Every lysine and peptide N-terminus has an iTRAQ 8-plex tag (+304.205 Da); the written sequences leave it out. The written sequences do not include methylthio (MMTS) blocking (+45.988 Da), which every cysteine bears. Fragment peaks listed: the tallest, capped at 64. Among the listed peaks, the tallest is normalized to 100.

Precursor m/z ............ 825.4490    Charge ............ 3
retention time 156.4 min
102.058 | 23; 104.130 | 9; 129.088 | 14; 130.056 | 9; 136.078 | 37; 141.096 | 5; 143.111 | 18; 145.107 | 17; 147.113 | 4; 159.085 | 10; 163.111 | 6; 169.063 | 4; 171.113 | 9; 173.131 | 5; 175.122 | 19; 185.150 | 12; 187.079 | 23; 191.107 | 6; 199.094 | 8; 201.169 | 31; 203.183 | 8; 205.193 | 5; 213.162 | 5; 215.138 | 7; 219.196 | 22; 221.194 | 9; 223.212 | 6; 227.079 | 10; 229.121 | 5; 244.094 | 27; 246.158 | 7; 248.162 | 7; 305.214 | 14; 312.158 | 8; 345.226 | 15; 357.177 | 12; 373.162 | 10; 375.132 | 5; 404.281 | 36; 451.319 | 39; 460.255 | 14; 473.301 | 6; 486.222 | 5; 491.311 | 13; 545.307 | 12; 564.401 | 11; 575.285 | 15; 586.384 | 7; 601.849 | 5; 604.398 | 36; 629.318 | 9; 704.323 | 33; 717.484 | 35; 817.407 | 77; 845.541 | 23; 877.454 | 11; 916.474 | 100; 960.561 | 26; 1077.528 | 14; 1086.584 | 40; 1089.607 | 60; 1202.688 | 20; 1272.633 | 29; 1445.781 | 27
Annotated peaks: 175.12 y1 +R | 246.16 y2 +A | 345.23 y3 +V | 460.26 y4 +D | 575.29 y5 +D | 704.32 y6 +E | 817.41 y7 +I | 916.47 y8 +V | 1086.58 y10 +GI | 1272.63 y12 +GE | 404.28 b1 +V | 491.31 b2 +S | 604.40 b3 +I | 717.48 b4 +L | 845.54 b5 +Q | 960.56 b6 +D | 1089.61 b7 +E | 1202.69 b8 +L | 1445.78 b11 +GEG | 473.30 b2-H2O | 586.38 b3-H2O | 171.11 int. LG | 244.09 int. QD | 357.18 int. LQD | 486.22 int. LQDE | 305.21 intact tag
Peptide matches:
1) VSILQDELGEGIVIEDDVAR [50%]
2) VSILQDEIGEGIVIEDDVAR [50%]
These differ only by I and L, which have the same mass.

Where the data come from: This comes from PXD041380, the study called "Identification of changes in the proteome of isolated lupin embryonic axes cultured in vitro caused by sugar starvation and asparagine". Organisms in this study: Lupinus albus and Lupinus mutabilis. Recorded for this sample: material: embryonic axes; time: 96 h in vitro culture; medium: Heller medium. Proteins were cut into peptides with trypsin. Instrument used: Q Exactive.